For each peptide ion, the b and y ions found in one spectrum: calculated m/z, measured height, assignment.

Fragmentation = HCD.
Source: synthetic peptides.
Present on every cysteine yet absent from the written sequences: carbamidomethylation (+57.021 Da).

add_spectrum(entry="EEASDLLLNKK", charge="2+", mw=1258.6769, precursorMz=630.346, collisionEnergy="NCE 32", mz_array=[147.113, 259.092, 275.208, 330.130, 364.755, 389.251, 422.269, 465.785, 501.303, 502.335, 532.189, 565.824, 615.419, 645.273, 728.503, 758.357, 843.530, 930.562, 1001.599, 1113.579, 1130.642], intensity_array=[230, 720, 280, 100, 110, 580, 90, 370, 500, 800, 60, 130, 770, 60, 610, 30, 560, 820, 1000, 40, 30], ann=["y1", "b2", "y2", "b3", "y6++", "y3", "y7++", "y8++", "y9++", "y4", "b5", "y10++", "y5", "b6", "y6", "b7", "y7", "y8", "y9", "b10", "y10"])

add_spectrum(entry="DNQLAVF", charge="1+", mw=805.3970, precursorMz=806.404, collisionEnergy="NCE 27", mz_array=[230.077, 265.155, 358.136, 471.220, 542.257, 641.325], intensity_array=[150, 70, 1000, 720, 930, 320], ann=["b2", "y2", "b3", "b4", "b5", "b6"])

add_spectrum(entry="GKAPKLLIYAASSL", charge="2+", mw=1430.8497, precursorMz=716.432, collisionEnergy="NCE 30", mz_array=[132.102, 186.124, 219.134, 257.161, 306.166, 448.240, 492.816, 528.334, 563.853, 607.369, 611.304, 708.477, 821.561, 984.624, 1055.661, 1126.698, 1175.703, 1213.730], intensity_array=[240, 510, 1000, 330, 390, 140, 280, 680, 490, 310, 120, 270, 680, 390, 550, 660, 200, 360], ann=["y1", "b2", "y2", "b3", "y3", "y5", "b9++", "b10++", "b11++", "b12++", "y6", "b7", "b8", "b9", "b10", "b11", "y11", "b12"])

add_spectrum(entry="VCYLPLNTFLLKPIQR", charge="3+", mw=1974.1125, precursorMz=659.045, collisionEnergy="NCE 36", mz_array=[175.119, 260.106, 423.170, 513.314, 615.372, 641.409, 671.914, 720.440, 754.493, 776.982, 867.577, 1014.646, 1115.693, 1229.736, 1342.821, 1439.873], intensity_array=[480, 1000, 280, 970, 270, 460, 100, 760, 500, 100, 610, 510, 250, 300, 90, 230], ann=["y1", "b2", "b3", "y4", "y10++", "y5", "y11++", "y12++", "y6", "y13++", "y7", "y8", "y9", "y10", "y11", "y12"])

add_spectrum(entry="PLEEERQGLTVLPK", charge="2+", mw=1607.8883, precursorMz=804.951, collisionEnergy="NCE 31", mz_array=[147.113, 211.144, 244.166, 340.187, 357.250, 456.318, 469.229, 470.230, 526.772, 557.366, 570.840, 577.296, 598.272, 626.830, 635.362, 683.372, 699.883, 754.373, 756.425, 882.432, 939.453, 1011.631, 1052.537, 1140.674, 1153.585, 1252.653, 1269.716, 1365.737, 1398.759], intensity_array=[100, 50, 1000, 40, 150, 20, 20, 30, 80, 20, 10, 400, 10, 140, 20, 50, 20, 30, 20, 20, 20, 20, 50, 10, 90, 230, 20, 620, 20], ann=["y1", "b2", "y2", "b3", "y3", "y4", "b4", "b8++", "b9++", "y5", "y10++", "b10++", "b5", "b11++", "y11++", "b12++", "y12++", "b6", "y13++", "b7", "b8", "y9", "b9", "y10", "b10", "b11", "y11", "b12", "y12"])

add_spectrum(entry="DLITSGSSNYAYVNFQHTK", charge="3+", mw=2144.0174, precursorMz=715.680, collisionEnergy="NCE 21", mz_array=[229.118, 342.202, 443.250, 513.278, 530.282, 736.352, 774.389, 779.868, 808.379, 851.895, 873.458, 902.418, 958.961, 1036.521, 1107.558], intensity_array=[330, 170, 80, 10, 20, 20, 30, 50, 230, 400, 30, 1000, 240, 30, 20], ann=["b2", "b3", "b4", "y4", "b5", "y12++", "y6", "y13++", "y14++", "y15++", "y7", "y16++", "y17++", "y8", "y9"])

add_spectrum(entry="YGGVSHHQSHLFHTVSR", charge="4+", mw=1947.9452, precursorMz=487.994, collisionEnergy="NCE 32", mz_array=[175.119, 221.092, 262.151, 278.114, 300.167, 361.219, 373.701, 430.243, 462.267, 464.214, 495.920, 498.772, 524.931, 542.288, 545.744, 557.954, 576.961, 595.968, 599.326, 602.286, 606.318, 674.847, 743.377, 746.394, 786.893, 859.478, 996.537, 1083.569, 1211.628], intensity_array=[70, 120, 40, 50, 170, 110, 80, 70, 330, 170, 120, 60, 200, 70, 30, 70, 220, 1000, 370, 20, 80, 350, 70, 340, 110, 120, 20, 40, 30], ann=["y1", "b2", "y2", "b3", "y5++", "y3", "y6++", "y7++", "y4", "b5", "y12+++", "y8++", "y13+++", "y9++", "b10++", "y14+++", "y15+++", "y16+++", "y5", "b11++", "y10++", "y11++", "y12++", "y6", "y13++", "y7", "y8", "y9", "y10"])

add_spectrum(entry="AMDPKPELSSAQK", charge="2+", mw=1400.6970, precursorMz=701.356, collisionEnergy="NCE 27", mz_array=[318.112, 542.803, 600.317, 859.452, 1084.600], intensity_array=[50, 1000, 150, 550, 100], ann=["b3", "y10++", "y11++", "y8", "y10"])

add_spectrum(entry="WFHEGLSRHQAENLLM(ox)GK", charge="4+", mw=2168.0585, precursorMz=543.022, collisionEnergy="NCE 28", mz_array=[147.113, 204.134, 289.173, 334.155, 351.170, 384.190, 426.876, 450.555, 464.254, 471.214, 493.569, 507.251, 531.583, 569.278, 575.781, 577.338, 606.973, 612.644, 639.810, 655.984, 661.667, 674.992, 675.329, 691.381, 700.359, 739.850, 756.901, 785.412, 796.871, 820.423, 849.933, 853.413], intensity_array=[167, 208, 42, 62, 375, 125, 312, 125, 833, 42, 312, 42, 271, 62, 42, 229, 271, 1000, 125, 167, 458, 167, 188, 438, 146, 229, 104, 229, 562, 167, 250, 167], ann=["y1", "y2", "y5++", "b2", "y3", "b9+++", "b10+++", "b11+++", "y4", "b3", "b12+++", "b8++", "b13+++", "b14+++", "b9++", "y5", "b15+++", "y16+++", "b10++", "b16+++", "y17+++", "b17+++", "b11++", "y6", "y12++", "b12++", "y13++", "y14++", "b13++", "y7", "y15++", "b14++"])

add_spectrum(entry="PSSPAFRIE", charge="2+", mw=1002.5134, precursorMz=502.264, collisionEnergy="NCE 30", mz_array=[148.060, 185.092, 261.145, 272.124, 366.706, 372.195, 410.222, 417.246, 428.737, 564.314, 635.351, 732.404, 743.383, 819.436, 906.468], intensity_array=[20, 320, 10, 210, 310, 40, 120, 40, 30, 150, 200, 1000, 10, 680, 720], ann=["y1", "b2", "y2", "b3", "y6++", "b7++", "y7++", "y3", "b8++", "y4", "y5", "y6", "b7", "y7", "y8"])

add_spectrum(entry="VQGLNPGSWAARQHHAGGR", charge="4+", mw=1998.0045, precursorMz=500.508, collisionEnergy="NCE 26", mz_array=[228.134, 249.133, 285.156, 360.199, 398.240, 416.215, 445.226, 464.233, 495.260, 496.584, 497.258, 512.283, 530.779, 534.598, 547.278, 572.293, 591.300, 623.819, 633.986, 634.317, 667.335, 695.845, 744.372, 801.393], intensity_array=[259, 52, 86, 52, 17, 52, 17, 34, 52, 689, 155, 17, 86, 345, 34, 52, 1000, 52, 121, 138, 69, 69, 638, 172], ann=["b2", "y5++", "b3", "y4", "b4", "y11+++", "y12+++", "y13+++", "y9++", "y14+++", "y5", "b5", "y10++", "y15+++", "b15+++", "y16+++", "y17+++", "y11++", "y18+++", "y6", "y12++", "y13++", "y14++", "y15++"])

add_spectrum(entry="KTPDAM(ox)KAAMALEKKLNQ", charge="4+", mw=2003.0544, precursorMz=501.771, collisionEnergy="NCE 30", mz_array=[147.076, 230.150, 261.119, 315.700, 374.203, 380.222, 442.230, 465.739, 472.282, 497.939, 513.267, 521.618, 531.260, 537.802, 559.960, 566.778, 573.321, 592.311, 608.840, 620.002, 623.320, 625.994, 630.393, 672.887, 746.405, 759.436, 839.437, 872.520, 943.557], intensity_array=[1000, 180, 100, 80, 60, 40, 80, 60, 40, 40, 40, 160, 100, 80, 80, 100, 200, 880, 220, 180, 120, 400, 120, 140, 60, 280, 100, 100, 60], ann=["y1", "b2", "y2", "y5++", "y3", "y6++", "b4", "b9++", "y8++", "y13+++", "b5", "y14+++", "b10++", "y9++", "y15+++", "b11++", "y10++", "y16+++", "y11++", "b17+++", "b12++", "y17+++", "y5", "y12++", "y13++", "y6", "y15++", "y7", "y8"])

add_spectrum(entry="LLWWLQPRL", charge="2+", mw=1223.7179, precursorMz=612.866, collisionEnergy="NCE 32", mz_array=[227.175, 385.256, 413.255, 513.314, 599.334, 626.398, 812.478, 998.557, 1111.641], intensity_array=[140, 330, 140, 340, 50, 730, 1000, 770, 50], ann=["b2", "y3", "b3", "y4", "b4", "y5", "y6", "y7", "y8"])

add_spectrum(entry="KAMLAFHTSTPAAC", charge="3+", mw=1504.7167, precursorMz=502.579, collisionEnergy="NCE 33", mz_array=[179.048, 200.139, 250.086, 331.180, 400.218, 444.264, 450.742, 494.258, 515.301, 544.781, 593.308, 628.826, 662.369, 664.345, 799.428, 900.476, 1088.556], intensity_array=[1000, 20, 180, 10, 20, 10, 40, 30, 20, 70, 20, 50, 20, 20, 20, 10, 20], ann=["y1", "b2", "y2", "b3", "b7++", "b4", "b8++", "b9++", "b5", "b10++", "b11++", "b12++", "b6", "b13++", "b7", "b8", "b10"])